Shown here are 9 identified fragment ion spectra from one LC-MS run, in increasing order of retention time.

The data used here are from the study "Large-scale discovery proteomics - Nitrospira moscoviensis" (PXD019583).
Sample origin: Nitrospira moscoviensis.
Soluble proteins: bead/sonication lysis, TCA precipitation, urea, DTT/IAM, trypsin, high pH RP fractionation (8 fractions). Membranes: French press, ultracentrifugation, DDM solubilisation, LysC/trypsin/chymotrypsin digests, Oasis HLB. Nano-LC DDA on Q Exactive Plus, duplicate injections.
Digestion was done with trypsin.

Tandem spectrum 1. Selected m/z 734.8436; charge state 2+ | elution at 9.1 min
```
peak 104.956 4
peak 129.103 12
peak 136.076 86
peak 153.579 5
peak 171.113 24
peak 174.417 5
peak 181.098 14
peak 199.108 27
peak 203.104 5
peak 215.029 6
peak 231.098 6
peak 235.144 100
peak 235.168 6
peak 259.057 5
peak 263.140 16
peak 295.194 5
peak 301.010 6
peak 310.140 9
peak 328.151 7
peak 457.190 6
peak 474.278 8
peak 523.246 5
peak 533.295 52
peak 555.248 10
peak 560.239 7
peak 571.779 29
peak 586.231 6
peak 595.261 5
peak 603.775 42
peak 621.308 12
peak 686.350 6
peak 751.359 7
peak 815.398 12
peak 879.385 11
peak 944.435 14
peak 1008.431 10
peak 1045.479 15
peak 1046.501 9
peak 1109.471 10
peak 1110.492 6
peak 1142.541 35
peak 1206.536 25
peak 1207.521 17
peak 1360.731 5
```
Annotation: 474.28 y4, 621.31 y5, 879.39 y7, 1008.43 y8, 1109.47 y9, 555.25 y9^2+, 1206.54 y10, 603.78 y10^2+, 263.14 b2, 129.10 y1-18, 686.35 y6-64, 815.40 y7-64, 944.44 y8-64, 523.25 y9-64^2+, 1142.54 y10-64, 595.26 y10-17^2+, 235.14 a2, 171.11 internal-PT-28, 181.10 internal-PT-18, 199.11 internal-PT, 203.10 internal-TE-28, 231.10 internal-TE, 310.14 internal-PTE-18, 328.15 internal-PTE, 457.19 internal-PTEE, 586.23 internal-PTEEE, 136.08 imm Y
Plausible peptides:
1. YVPTEEEM[Oxidation]NRGK - 0.99
Molecular formula: C61H97N17O23S; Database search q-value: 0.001

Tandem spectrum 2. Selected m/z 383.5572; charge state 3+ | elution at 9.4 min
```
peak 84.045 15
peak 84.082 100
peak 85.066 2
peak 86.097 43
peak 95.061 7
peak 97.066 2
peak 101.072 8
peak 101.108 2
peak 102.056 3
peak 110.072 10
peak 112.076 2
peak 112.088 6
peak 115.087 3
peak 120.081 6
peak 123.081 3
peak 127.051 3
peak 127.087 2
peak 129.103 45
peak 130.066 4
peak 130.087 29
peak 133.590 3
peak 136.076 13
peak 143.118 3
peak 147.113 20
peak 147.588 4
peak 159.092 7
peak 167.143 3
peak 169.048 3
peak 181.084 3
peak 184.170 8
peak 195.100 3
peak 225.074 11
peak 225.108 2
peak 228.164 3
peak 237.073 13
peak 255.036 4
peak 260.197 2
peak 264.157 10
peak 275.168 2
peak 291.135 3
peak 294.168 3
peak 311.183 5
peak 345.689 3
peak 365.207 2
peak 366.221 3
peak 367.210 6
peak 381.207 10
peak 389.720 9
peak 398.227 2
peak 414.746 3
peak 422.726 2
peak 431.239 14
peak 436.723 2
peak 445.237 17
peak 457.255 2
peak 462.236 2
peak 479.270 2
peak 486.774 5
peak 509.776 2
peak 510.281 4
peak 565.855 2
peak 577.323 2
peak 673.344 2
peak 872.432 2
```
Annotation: 147.11 y1, 260.20 y2, 264.16 b4^2+, 345.69 b5^2+, 381.21 b6^2+, 445.24 b7^2+, 129.10 y1-18, 130.09 y1-17, 510.28 b4-17, 673.34 b5-17, 872.43 b7-17, 436.72 b7-17^2+, 84.05 imm Q-17, 84.08 imm K-17, 86.10 imm L/I, 101.07 imm Q, 101.11 imm K, 112.09 imm R-17, 136.08 imm Y
Plausible peptides:
1. RVRDYAQIK - 0.99
Molecular formula: C50H85N17O14; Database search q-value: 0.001

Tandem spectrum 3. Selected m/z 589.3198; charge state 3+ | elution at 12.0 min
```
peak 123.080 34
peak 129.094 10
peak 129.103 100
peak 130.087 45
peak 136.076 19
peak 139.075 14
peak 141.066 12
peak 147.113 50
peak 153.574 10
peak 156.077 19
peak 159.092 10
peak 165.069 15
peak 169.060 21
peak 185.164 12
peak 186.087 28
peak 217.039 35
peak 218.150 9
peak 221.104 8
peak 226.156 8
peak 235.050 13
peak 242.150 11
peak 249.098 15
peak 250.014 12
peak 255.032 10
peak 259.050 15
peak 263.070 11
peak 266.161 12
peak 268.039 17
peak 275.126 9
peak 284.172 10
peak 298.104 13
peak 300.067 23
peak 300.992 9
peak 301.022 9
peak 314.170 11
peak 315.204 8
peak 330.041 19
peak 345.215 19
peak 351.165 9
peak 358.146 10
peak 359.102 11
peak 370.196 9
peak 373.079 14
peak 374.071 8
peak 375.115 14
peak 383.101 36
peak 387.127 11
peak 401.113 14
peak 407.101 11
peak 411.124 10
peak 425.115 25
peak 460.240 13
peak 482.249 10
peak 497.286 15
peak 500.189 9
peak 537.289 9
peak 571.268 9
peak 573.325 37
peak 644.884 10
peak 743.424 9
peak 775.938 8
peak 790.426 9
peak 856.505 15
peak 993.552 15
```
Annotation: 147.11 y1, 218.15 y2, 315.20 y3, 856.51 y8, 993.55 y9, 497.29 y9^2+, 186.09 b2, 129.10 y1-18, 130.09 y1-17, 169.06 b2-17, 298.10 b3-17
Plausible peptides:
1. ANEVM[Oxidation]LVHTQGRVPAK - 0.90
Molecular formula: C75H128N24O23S; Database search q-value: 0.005

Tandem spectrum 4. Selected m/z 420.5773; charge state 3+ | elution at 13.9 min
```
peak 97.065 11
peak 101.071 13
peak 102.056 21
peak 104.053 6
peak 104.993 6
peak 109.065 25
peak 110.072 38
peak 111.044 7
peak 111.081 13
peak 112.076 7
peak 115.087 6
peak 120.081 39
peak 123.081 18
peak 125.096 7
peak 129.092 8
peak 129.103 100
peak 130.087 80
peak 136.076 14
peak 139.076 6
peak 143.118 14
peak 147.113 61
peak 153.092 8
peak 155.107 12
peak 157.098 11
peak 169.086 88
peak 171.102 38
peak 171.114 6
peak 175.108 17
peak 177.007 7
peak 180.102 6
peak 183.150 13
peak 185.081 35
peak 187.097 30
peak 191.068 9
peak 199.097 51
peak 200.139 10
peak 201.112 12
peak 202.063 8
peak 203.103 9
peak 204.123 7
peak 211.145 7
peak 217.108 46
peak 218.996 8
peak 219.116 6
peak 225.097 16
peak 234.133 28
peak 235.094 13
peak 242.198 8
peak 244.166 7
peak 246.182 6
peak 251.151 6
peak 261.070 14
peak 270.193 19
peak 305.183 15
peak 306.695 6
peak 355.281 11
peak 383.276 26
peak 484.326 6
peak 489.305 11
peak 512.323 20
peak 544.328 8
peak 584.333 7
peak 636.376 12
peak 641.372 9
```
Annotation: 147.11 y1, 246.18 y2, 270.19 b2, 383.28 b3, 512.32 b4, 129.10 y1-18, 130.09 y1-17, 242.20 a2, 355.28 a3, 484.33 a4, 101.07 imm Q, 102.06 imm E, 104.05 imm M
Plausible peptides:
1. RILEM[Oxidation]QNLVK - 0.98
Molecular formula: C54H98N16O16S; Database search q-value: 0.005

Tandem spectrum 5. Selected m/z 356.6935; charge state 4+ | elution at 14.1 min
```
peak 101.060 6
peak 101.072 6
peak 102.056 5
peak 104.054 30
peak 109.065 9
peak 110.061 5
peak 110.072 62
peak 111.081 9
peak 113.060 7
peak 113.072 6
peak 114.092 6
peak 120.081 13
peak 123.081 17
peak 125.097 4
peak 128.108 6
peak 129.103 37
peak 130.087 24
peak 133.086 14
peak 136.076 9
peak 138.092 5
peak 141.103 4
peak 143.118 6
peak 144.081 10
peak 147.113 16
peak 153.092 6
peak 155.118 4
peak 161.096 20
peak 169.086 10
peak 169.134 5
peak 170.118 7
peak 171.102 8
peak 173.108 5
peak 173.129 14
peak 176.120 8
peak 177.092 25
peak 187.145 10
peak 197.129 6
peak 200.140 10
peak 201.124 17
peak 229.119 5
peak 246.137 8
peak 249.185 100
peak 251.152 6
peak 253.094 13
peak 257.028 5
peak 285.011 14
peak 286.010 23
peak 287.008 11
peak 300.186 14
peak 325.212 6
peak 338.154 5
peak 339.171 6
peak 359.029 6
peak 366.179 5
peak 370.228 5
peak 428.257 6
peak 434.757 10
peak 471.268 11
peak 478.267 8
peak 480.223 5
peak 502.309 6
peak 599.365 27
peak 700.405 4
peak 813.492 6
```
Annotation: 147.11 y1, 138.09 y3^2+, 502.31 y5, 599.37 y6, 300.19 y6^2+, 700.41 y7, 813.49 y8, 129.10 y1-18, 130.09 y1-17, 200.14 y2-18, 201.12 y2-17, 366.18 internal-LHD, 480.22 internal-NLHD, 104.05 imm M, 110.07 imm H
Plausible peptides:
1. MNLHDLTPARGAK - 0.99
Molecular formula: C60H102N20O18S; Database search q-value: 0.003

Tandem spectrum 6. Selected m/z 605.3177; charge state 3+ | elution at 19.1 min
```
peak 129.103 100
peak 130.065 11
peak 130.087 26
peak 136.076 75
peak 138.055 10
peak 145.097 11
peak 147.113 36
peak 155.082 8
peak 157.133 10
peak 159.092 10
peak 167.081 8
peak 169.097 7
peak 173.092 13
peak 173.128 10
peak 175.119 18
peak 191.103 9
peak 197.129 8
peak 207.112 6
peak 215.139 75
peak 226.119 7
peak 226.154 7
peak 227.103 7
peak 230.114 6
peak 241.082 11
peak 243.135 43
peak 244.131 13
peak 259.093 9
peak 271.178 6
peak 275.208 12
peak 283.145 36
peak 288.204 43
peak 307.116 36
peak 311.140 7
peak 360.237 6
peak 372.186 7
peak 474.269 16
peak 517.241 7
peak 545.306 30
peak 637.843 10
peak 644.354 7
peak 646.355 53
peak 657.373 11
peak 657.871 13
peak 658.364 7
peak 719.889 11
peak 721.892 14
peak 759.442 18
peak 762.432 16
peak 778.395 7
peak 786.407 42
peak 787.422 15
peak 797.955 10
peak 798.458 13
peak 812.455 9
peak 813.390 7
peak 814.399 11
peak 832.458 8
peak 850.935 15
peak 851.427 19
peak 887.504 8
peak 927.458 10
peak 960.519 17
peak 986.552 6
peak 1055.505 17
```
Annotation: 175.12 y1, 288.20 y2, 474.27 y4, 545.31 y5, 646.36 y6, 759.44 y7, 887.50 y8, 657.37 y12^2+, 721.89 y13^2+, 786.41 y14^2+, 850.94 y15^2+, 243.14 b2, 927.46 b8, 1055.51 b9, 271.18 y2-17, 215.14 a2, 230.11 internal-TAG, 657.87 y12^2+ iso1
Plausible peptides:
1. LEEEARQAQITAGELR - 0.99
Molecular formula: C75H128N24O28; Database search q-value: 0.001

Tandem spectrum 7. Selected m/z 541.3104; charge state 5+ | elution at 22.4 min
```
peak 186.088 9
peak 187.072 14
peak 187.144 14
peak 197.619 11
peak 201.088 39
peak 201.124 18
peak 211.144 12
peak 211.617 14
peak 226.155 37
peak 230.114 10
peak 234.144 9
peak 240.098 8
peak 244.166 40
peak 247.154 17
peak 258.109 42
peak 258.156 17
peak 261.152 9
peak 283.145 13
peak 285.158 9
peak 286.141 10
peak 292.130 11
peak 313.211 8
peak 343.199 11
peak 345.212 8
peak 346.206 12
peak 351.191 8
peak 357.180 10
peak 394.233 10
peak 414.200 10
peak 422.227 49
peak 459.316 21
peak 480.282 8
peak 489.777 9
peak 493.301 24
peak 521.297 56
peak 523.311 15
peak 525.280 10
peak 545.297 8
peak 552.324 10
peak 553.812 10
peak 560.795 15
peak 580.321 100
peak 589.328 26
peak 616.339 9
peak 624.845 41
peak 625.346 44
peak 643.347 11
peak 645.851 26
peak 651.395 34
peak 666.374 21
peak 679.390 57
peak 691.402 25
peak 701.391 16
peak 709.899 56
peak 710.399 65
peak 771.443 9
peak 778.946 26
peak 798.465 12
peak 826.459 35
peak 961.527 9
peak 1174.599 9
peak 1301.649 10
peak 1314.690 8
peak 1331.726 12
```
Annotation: 244.17 y2, 345.21 y3, 1331.73 y12, 666.37 y12^2+, 778.95 y14^2+, 351.19 b3, 422.23 b4, 211.62 b4^2+, 521.30 b5, 261.15 b5^2+, 691.40 b7, 346.21 b7^2+, 226.16 y2-18, 394.23 a4, 493.30 a5, 285.16 internal-GVQ, 357.18 internal-VQE, 414.20 internal-GVQE
Plausible peptides:
1. RHGAVLGVQEVPKPDVSRYGIVTPK - 0.90
Molecular formula: C121H200N36O34; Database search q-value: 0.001

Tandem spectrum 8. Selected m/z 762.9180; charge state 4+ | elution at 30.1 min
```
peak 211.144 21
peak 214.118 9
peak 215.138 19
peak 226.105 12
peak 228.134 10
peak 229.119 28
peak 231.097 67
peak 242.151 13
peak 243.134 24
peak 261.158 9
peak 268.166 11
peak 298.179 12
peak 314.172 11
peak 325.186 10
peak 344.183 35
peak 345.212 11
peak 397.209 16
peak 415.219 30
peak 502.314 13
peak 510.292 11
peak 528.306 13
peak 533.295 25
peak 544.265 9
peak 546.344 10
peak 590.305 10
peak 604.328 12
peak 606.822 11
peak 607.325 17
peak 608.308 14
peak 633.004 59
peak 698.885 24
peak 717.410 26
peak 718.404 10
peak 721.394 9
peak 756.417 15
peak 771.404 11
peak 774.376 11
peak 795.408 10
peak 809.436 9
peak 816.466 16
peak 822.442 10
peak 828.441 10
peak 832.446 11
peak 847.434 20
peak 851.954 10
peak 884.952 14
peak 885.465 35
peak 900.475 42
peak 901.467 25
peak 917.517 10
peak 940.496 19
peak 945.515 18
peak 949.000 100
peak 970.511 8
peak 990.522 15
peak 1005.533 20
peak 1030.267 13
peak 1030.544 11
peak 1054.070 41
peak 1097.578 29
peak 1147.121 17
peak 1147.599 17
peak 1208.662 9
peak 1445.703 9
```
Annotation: 546.34 y5, 795.41 y14^2+, 851.95 y15^2+, 900.48 y16^2+, 949.00 y17^2+, 633.00 y17^3+, 1005.53 y18^2+, 1054.07 y19^2+, 1097.58 y20^2+, 1147.12 y21^2+, 231.10 b2, 344.18 b3, 415.22 b4, 528.31 b5, 756.42 b7, 940.50 y17-17^2+, 397.21 b4-18, 510.29 b5-18, 945.52 b17-17^2+, 211.14 internal-PL, 215.14 internal-EL-28, 229.12 internal-EV, 242.15 internal-LQ, 243.13 internal-EL, 298.18 internal-SPL, 314.17 internal-ELA
Plausible peptides:
1. TELAIEVVSPLPPLQYRASSSTYGVSRK - 0.90
Molecular formula: C136H222N36O43; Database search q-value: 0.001

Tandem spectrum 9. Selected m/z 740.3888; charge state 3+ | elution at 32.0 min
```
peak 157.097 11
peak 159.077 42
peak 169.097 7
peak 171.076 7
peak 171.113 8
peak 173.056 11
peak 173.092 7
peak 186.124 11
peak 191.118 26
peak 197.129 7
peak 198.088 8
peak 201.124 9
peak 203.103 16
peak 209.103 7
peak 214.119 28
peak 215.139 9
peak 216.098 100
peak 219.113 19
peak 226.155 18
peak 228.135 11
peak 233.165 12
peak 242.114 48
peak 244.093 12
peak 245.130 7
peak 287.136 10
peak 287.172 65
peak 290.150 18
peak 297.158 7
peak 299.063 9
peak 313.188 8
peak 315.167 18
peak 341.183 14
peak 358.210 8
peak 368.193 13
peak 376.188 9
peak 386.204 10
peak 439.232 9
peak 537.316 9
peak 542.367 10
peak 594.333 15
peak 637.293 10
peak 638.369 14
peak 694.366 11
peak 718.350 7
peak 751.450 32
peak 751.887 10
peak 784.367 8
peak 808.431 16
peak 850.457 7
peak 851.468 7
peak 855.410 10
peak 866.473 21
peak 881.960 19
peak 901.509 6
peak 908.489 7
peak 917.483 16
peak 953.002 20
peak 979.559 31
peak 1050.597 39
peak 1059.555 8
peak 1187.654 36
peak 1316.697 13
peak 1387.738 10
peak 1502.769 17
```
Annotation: 537.32 y4, 638.37 y5, 751.45 y6, 866.47 y7, 979.56 y8, 1050.60 y9, 1187.65 y10, 594.33 y10^2+, 1316.70 y11, 1387.74 y12, 694.37 y12^2+, 1502.77 y13, 751.89 y13^2+, 808.43 y14^2+, 881.96 y15^2+, 917.48 y16^2+, 953.00 y17^2+, 1059.56 y20^2+, 159.08 b2, 216.10 b3, 315.17 b4, 386.20 b5, 198.09 b3-18, 297.16 b4-18, 368.19 b5-18, 439.23 b6-18, 287.17 a4, 358.21 a5, 157.10 internal-GV, 171.11 internal-VA, 191.12 internal-AF-28, 197.13 internal-LT-18, 209.10 internal-HA, 214.12 internal-GGV, 215.14 internal-LT, 219.11 internal-AF, 228.14 internal-GVA, 290.15 internal-AAF, 376.19 internal-FID
Plausible peptides:
1. TGGVAAFIDAEHALDLTYARK - 0.99
Molecular formula: C99H155N27O31; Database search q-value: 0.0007